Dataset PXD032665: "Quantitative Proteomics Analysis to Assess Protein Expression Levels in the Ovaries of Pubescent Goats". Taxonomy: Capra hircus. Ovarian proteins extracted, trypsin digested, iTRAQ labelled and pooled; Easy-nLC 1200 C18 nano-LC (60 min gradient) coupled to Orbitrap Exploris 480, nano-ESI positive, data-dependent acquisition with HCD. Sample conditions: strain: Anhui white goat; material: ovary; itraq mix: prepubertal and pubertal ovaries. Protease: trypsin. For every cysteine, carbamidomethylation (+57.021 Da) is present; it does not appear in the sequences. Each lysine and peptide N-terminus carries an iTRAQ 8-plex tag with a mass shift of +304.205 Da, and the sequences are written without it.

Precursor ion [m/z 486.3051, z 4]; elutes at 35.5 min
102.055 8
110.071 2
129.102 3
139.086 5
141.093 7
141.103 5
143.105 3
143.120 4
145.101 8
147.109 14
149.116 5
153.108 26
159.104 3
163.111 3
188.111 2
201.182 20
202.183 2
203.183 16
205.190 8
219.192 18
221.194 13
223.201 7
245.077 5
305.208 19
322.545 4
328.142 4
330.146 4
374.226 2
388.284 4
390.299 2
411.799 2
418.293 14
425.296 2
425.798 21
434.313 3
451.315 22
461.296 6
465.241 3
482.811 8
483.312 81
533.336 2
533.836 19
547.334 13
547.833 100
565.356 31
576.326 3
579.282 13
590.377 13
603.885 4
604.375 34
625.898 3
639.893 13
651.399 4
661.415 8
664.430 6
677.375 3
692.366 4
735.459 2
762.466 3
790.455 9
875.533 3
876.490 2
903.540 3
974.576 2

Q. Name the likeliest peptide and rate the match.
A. LKDELAVNK
Probability: 0.99

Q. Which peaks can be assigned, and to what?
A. y1 (451.32) | y2 (565.36) | y3 (664.43) | y4 (735.46) | b1 (418.29) | b2++ (425.80) | b3++ (483.31) | b4++ (547.83) | b5++ (604.38) | b6++ (639.89) | a1 (390.30) | DE internal (245.08) | KDE internal (677.38) | KDEL internal (790.46) | Imm-E (102.06) | intact tag (305.21)

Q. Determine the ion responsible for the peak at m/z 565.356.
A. That's y2 at m/z 565.356, in other words the last 2 residues (NK), charge 1+.

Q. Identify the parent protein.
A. B-cell receptor-associated protein (BCAP31, A0A452EDE0), residues 190 to 198.